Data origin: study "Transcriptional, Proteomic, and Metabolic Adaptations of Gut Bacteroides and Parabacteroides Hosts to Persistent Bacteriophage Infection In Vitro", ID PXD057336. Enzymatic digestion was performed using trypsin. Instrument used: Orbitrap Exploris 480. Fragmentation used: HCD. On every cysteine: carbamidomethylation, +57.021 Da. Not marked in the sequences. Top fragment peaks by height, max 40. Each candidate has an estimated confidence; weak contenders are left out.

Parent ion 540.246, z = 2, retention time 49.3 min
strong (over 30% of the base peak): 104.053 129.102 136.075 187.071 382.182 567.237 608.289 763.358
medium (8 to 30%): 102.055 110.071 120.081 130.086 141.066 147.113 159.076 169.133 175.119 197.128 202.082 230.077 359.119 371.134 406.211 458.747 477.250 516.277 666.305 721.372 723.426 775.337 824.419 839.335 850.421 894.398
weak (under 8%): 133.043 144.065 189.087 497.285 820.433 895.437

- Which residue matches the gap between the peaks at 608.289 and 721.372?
  The residue mass of leucine or isoleucine (L/I) is 113.084, which matches the gap of 113.083.

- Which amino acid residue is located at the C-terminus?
  Residue: lysine (K).

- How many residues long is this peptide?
  The peptide has 9 residues.

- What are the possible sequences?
  NDEIMACVK (0.99)

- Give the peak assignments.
  102.055	immonium E
104.053	immonium M
129.102	y1-H2O+
130.086	y1-NH3+
133.043	immonium C(cam)
147.113	y1+
202.082	a2+
230.077	b2+
359.119	b3+
406.211	y3+
477.250	y4+
608.289	y5+
721.372	y6+
850.421	y7+

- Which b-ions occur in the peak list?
  b2 and b3.

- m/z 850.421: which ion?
  It is y7+ at m/z 850.421: the last 7 residues (EIMACVK), charge 1+.